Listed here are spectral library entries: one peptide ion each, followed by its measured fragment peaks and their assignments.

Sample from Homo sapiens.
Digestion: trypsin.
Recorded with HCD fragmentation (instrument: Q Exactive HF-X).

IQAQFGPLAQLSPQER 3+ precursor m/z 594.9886
> 616.307 -> 999 y5
> 807.502 -> 687
> 529.272 -> 650 y4
> 357.067 -> 597
> 129.102 -> 594
> 729.389 -> 577 y6
> 645.337 -> 488 b6
> 857.446 -> 416 y7
> 136.076 -> 412
> 171.113 -> 375
> 143.117 -> 369
> 147.113 -> 367
> 186.087 -> 362
> 285.155 -> 357
> 1020.613 -> 340
> 242.150 -> 337 b2
> 761.872 -> 327
> 175.118 -> 315 y1
> 928.485 -> 303 y8
> 761.370 -> 301
> 244.164 -> 295
> 428.248 -> 288
> 233.165 -> 284
> 485.281 -> 280
> 288.203 -> 276
> 355.069 -> 257
> 186.124 -> 251
> 200.103 -> 239
> 745.875 -> 225
> 906.563 -> 220
> 851.396 -> 203
> 158.093 -> 199 y1-NH3
> 323.171 -> 189
> 709.348 -> 186
> 159.092 -> 182
> 201.124 -> 175
> 713.408 -> 175
> 127.087 -> 170
> 840.417 -> 164 y7-NH3
> 776.402 -> 161
> 265.141 -> 157 y4++
> 183.149 -> 147
> 1091.643 -> 145
> 310.176 -> 142
> 564.267 -> 141
> 763.435 -> 140
> 130.065 -> 139
> 441.245 -> 139 b4
> 130.086 -> 137
> 251.149 -> 134
> 410.240 -> 131 int. PLAQ
> 185.092 -> 128
> 494.298 -> 120
> 356.231 -> 116
> 371.695 -> 115
> 867.922 -> 115
> 420.221 -> 115 y7-H2O++
> 187.144 -> 114
> 155.081 -> 114
> 313.186 -> 114 b3
> 385.244 -> 113
> 626.247 -> 111
> 750.870 -> 111
> 211.144 -> 109
> 508.256 -> 109
> 300.830 -> 109
> 627.311 -> 108
> 226.118 -> 106
> 419.072 -> 103
> 299.063 -> 103
> 607.380 -> 101
> 1409.059 -> 99
> 772.414 -> 97
> 141.066 -> 97
> 807.871 -> 97
> 512.244 -> 95 y4-NH3
> 848.471 -> 95
> 185.164 -> 95
> 588.314 -> 95 b5
> 689.373 -> 94
> 175.582 -> 94
> 709.839 -> 94
> 225.832 -> 93
> 240.133 -> 92
> 129.066 -> 92
> 175.553 -> 91
> 140.528 -> 91
> 737.863 -> 91
> 197.129 -> 90
> 212.104 -> 90
> 228.135 -> 90
> 1037.751 -> 90
> 1412.029 -> 90
> 420.007 -> 89
> 1408.440 -> 89
> 169.061 -> 89
> 287.007 -> 89
> 988.489 -> 89
> 261.160 -> 89
> 173.092 -> 89
Probability correct: 99%